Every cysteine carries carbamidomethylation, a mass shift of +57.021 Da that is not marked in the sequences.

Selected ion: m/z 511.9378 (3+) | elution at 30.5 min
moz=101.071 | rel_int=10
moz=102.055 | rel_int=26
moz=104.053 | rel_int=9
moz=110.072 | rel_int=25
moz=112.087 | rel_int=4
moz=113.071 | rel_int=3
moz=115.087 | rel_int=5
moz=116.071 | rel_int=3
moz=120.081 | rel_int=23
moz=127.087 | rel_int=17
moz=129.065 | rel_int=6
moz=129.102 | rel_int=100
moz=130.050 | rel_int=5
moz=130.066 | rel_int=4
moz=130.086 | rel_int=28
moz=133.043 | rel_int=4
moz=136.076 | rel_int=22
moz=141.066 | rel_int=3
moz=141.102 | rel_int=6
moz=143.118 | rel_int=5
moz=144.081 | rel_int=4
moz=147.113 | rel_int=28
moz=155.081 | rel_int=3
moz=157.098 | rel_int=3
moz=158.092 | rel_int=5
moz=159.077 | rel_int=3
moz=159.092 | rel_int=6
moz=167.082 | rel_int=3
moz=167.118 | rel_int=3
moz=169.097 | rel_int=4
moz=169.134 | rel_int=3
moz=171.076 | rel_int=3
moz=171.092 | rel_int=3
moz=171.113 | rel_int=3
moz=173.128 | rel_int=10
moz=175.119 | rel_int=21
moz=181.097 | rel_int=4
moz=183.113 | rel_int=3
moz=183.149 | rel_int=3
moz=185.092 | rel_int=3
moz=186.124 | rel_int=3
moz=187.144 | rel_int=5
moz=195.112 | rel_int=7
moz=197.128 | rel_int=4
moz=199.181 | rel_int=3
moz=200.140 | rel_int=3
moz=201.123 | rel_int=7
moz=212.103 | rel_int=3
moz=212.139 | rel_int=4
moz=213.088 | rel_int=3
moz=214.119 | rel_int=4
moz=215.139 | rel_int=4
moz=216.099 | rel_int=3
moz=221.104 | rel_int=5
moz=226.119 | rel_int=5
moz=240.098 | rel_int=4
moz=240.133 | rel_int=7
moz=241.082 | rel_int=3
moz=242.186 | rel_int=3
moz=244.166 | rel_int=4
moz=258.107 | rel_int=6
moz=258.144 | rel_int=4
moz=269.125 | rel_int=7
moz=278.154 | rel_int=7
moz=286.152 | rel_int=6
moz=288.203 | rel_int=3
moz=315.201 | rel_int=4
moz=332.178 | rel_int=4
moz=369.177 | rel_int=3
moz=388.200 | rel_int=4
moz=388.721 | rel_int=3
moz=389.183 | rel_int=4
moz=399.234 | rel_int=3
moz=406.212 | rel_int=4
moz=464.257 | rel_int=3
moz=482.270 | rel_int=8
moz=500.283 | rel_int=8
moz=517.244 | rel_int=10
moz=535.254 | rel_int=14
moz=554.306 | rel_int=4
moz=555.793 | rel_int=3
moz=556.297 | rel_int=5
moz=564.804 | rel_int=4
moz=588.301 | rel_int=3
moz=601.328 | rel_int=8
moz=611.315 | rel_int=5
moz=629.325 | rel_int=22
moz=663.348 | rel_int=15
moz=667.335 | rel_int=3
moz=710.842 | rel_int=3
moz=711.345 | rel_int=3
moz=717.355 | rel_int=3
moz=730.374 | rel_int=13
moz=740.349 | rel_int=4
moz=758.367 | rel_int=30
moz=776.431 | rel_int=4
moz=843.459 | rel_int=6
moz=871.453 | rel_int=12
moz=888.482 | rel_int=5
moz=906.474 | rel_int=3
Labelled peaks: 147.113 [y1]; 278.154 [y2]; 406.212 [y3]; 535.254 [y4]; 663.348 [y5]; 332.178 [y5++]; 776.431 [y6]; 388.721 [y6++]; 286.152 [b2]; 399.234 [b3]; 500.283 [b4]; 629.325 [b5]; 758.367 [b6]; 871.453 [b7]; 564.804 [b9++]; 129.102 [y1-H2O]; 130.086 [y1-NH3]; 388.200 [y3-H2O]; 389.183 [y3-NH3]; 517.244 [y4-H2O]; 269.125 [b2-NH3]; 482.270 [b4-H2O]; 611.315 [b5-H2O]; 555.793 [b9-H2O++]; 102.055 [a1]; 601.328 [a5]; 730.374 [a6]; 843.459 [a7]; 101.071 [immonium Q]; 104.053 [immonium M]; 112.087 [immonium R-NH3]
ID: ERLTEELKEQMK
P(correct): 0.99
Competing matches: none
Theoretical neutral mass: 1532.7868 Da
Precursor mass error: +3.1 ppm
Intensity explained: 53%
Bonds covered: 10 of 11
Protein match: Structural maintenance of chromosomes protein 1A (SMC1A, Q14683)
Position in protein: 679-690
Organism: Homo sapiens
Measured neutral mass: 1532.792 Da
Residues the ladder does not order: E1-R2

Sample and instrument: The sample under study is from Homo sapiens. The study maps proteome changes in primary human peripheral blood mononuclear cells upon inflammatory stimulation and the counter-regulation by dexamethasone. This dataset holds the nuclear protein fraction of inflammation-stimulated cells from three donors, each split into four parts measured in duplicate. The sample: material: peripheral blood mononuclear cells; treatment: inflammatory stimulation; extract: nuclear proteins; method: Q Exactive LC-MS/MS. Digest: trypsin. Which fragmentation method? HCD.